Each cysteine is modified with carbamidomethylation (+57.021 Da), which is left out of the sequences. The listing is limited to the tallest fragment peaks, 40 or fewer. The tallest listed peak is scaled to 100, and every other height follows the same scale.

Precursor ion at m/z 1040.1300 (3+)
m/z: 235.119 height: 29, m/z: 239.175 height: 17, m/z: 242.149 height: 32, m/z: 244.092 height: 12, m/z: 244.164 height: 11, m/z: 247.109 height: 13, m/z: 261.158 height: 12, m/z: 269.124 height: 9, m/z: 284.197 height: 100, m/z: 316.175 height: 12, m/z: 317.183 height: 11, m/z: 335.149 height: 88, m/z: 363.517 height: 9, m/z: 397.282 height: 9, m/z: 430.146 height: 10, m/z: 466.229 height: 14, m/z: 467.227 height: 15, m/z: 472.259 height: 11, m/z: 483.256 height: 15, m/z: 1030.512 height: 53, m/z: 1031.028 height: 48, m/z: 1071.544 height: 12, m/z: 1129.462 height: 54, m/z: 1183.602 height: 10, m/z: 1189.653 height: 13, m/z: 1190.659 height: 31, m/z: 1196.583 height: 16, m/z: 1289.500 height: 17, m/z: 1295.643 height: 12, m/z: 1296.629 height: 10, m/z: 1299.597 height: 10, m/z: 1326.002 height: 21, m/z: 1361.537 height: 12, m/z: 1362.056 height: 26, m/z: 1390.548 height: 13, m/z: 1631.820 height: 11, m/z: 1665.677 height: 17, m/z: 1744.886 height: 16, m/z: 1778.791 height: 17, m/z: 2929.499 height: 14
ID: GLLIAGYDDMGPHIFQTCPSANYFDCR
Chance of being right: 0.90
Other possibilities: none found
Monoisotopic mass: 3117.3783 Da
Error: -3.2 ppm
Matched intensity: 38%
Bond coverage: 7 of 26
From protein: Proteasome subunit alpha type-1 (PSMA1, P25786)
Residues: 131-157
Species: Homo sapiens
Order not shown by the fragments: G1-L3, A5-I14, F15-Q16, P19-D25, C26-R27
What each peak is:
m/z: 235.119 height: 29 id: n/a, m/z: 239.175 height: 17 id: n/a, m/z: 242.149 height: 32 id: int. IAG, m/z: 244.092 height: 12 id: n/a, m/z: 244.164 height: 11 id: n/a, m/z: 247.109 height: 13 id: n/a, m/z: 261.158 height: 12 id: n/a, m/z: 269.124 height: 9 id: n/a, m/z: 284.197 height: 100 id: b3, m/z: 316.175 height: 12 id: n/a, m/z: 317.183 height: 11 id: n/a, m/z: 335.149 height: 88 id: y2, m/z: 363.517 height: 9 id: n/a, m/z: 397.282 height: 9 id: b4, m/z: 430.146 height: 10 id: n/a, m/z: 466.229 height: 14 id: n/a, m/z: 467.227 height: 15 id: n/a, m/z: 472.259 height: 11 id: n/a, m/z: 483.256 height: 15 id: n/a, m/z: 1030.512 height: 53 id: n/a, m/z: 1031.028 height: 48 id: n/a, m/z: 1071.544 height: 12 id: n/a, m/z: 1129.462 height: 54 id: y9, m/z: 1183.602 height: 10 id: n/a, m/z: 1189.653 height: 13 id: n/a, m/z: 1190.659 height: 31 id: n/a, m/z: 1196.583 height: 16 id: n/a, m/z: 1289.500 height: 17 id: y10, m/z: 1295.643 height: 12 id: n/a, m/z: 1296.629 height: 10 id: n/a, m/z: 1299.597 height: 10 id: n/a, m/z: 1326.002 height: 21 id: n/a, m/z: 1361.537 height: 12 id: n/a, m/z: 1362.056 height: 26 id: n/a, m/z: 1390.548 height: 13 id: y11, m/z: 1631.820 height: 11 id: n/a, m/z: 1665.677 height: 17 id: y13, m/z: 1744.886 height: 16 id: n/a, m/z: 1778.791 height: 17 id: n/a, m/z: 2929.499 height: 14 id: n/a

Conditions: Sample species: Homo sapiens. Sample details: material: colon mucosa biopsy (sigmoid); clinical group: ulcerative colitis (non-inflamed tissue); method: nanoLC C18, Q Exactive Plus, positive DDA, label-free. Fragmentation was done with HCD.